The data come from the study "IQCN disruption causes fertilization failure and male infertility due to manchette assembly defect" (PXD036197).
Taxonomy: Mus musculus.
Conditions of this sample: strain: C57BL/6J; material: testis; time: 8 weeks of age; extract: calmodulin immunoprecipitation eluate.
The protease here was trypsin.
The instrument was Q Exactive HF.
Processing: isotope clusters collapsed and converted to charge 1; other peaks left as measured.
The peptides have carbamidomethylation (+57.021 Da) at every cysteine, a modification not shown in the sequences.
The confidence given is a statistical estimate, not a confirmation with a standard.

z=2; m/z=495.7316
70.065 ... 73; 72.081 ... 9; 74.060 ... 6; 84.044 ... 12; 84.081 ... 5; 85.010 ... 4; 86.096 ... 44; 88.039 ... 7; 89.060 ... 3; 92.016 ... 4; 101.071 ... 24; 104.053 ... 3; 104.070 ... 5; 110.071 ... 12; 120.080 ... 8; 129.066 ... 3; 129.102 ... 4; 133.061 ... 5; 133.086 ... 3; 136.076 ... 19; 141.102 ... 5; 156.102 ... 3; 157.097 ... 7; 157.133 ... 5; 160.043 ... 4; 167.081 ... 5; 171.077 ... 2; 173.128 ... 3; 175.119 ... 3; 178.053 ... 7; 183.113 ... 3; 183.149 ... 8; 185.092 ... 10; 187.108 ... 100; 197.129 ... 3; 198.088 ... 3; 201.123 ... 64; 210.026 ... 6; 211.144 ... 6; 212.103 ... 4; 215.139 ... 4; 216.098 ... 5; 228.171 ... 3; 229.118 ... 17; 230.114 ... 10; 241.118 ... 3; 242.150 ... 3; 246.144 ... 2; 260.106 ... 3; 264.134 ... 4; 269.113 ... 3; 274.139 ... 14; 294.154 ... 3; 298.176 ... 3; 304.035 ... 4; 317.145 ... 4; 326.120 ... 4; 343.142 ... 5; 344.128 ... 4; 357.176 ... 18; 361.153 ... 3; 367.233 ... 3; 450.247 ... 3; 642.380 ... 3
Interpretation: DIQMTQSPA (prob. 80%)
Neutral mass: 989.449 Da
Annotation:
  187.108 y2
  70.065 imm. P
  201.123 a2
  86.096 imm. L/I
  101.071 imm. Q
  357.176 b3
  229.118 b2
  274.139 y3
  84.044 imm. Q-17
  185.092 internal SP
  230.114 internal TQ
  157.097 internal SP-28
  88.039 a1
  74.060 imm. T
  167.081 internal SP-18
  343.142 internal QMT-18
  216.098 internal QS
  212.103 internal TQ-18
  317.145 internal TQS
  361.153 internal QMT
  260.106 internal QM
  242.150 internal IQ
  198.088 internal QS-18
  104.053 imm. M